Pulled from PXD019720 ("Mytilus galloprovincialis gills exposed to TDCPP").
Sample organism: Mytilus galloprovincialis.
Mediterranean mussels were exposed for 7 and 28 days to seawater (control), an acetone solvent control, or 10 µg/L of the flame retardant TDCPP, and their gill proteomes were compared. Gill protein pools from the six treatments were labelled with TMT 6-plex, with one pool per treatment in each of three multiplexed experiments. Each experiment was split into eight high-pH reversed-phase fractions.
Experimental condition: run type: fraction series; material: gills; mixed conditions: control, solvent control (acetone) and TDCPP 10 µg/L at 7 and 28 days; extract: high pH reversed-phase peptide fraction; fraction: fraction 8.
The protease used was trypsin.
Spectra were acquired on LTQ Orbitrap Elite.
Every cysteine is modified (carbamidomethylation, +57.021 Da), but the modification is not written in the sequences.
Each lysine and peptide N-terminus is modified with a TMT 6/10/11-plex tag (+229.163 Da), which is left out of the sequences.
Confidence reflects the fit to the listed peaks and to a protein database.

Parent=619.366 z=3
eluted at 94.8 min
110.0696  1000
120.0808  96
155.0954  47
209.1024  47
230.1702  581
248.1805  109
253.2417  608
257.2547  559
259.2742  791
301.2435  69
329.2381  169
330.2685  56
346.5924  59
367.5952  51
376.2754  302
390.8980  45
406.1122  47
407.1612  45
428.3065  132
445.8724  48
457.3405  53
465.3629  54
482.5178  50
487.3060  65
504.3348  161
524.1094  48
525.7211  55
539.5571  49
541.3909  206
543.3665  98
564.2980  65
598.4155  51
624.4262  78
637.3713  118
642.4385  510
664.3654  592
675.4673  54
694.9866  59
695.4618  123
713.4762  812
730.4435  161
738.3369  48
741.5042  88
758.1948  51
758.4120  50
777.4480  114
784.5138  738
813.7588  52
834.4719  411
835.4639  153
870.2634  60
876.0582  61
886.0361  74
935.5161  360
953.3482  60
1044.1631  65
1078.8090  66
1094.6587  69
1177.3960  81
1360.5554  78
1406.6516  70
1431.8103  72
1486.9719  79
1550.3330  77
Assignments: 110.0696 [imm H], 713.4762 [b5], 784.5138 [b6], 664.3654 [y3], 230.1702 [intact tag], 642.4385 [b4], 834.4719 [y5], 935.5161 [y6], 376.2754 [y1], 541.3909 [b3], 329.2381 [b1], 504.3348 [y2], 428.3065 [b2], 695.4618 [b5-H2O], 777.4480 [y4], 624.4262 [b4-H2O], 301.2435 [a1], 487.3060 [y2-NH3], 209.1024 [internal-AH]
Rank 1: VVLTAAHTGICQK
Confidence: 99%
Competing matches: none found
Modifications: only the fixed ones | Formula: C76[13C]8H144N20[15N]2O22S | Theoretical neutral mass: 1855.0755 Da | Cleavages seen: 12 of 12 | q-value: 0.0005 | Protein match: CUB domain-containing protein (MGAL_10B059180, A0A8B6FS45) | Position in protein: 152-164 | Species: Mytilus galloprovincialis